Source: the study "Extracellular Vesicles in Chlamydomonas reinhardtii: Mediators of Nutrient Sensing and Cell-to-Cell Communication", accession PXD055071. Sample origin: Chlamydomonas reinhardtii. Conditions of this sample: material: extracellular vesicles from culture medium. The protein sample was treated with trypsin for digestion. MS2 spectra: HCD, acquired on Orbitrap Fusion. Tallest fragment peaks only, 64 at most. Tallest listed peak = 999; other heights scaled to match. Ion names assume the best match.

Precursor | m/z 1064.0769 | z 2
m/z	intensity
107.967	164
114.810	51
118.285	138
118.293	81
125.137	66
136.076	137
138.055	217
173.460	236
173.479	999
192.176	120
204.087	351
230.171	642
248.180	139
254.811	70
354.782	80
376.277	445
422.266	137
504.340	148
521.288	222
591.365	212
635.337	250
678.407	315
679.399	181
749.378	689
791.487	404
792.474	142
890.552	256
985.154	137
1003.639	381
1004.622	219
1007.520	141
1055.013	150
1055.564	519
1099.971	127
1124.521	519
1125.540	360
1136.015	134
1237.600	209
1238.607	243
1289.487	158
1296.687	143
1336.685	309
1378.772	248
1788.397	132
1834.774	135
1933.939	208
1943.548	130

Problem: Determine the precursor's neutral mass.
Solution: 2126.139 Da; that is (m/z − 1.00728) times 2.

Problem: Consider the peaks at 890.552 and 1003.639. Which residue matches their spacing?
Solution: The gap is 113.087, which matches leucine or isoleucine (L/I), residue mass 113.084.

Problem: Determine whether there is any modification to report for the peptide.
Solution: Yes, record a TMT 6/10/11-plex tag on the N-terminus and a TMT 6/10/11-plex tag on K15.

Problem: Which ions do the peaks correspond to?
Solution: 376.277 (y1 +K[+229.1629]), 504.340 (y2 +Q), 591.365 (y3 +S), 678.407 (y4 +S), 791.487 (y5 +L), 890.552 (y6 +V), 1003.639 (y7 +L), 1378.772 (y10 +PYD), 521.288 (b3 +[+229.1629]-GYA), 635.337 (b4 +N), 749.378 (b5 +N), 1124.521 (b8 +PYD), 1237.600 (b9 +L), 1336.685 (b10 +V), 422.266 (a2), 1055.564 (precursor-NH3++), 136.076 (Y immonium), 230.171 (whole tag), 1238.607 (b9 13C)

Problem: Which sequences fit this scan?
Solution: [+229.1629]-GYANNPYDLVLSSQK[+229.1629] 0.99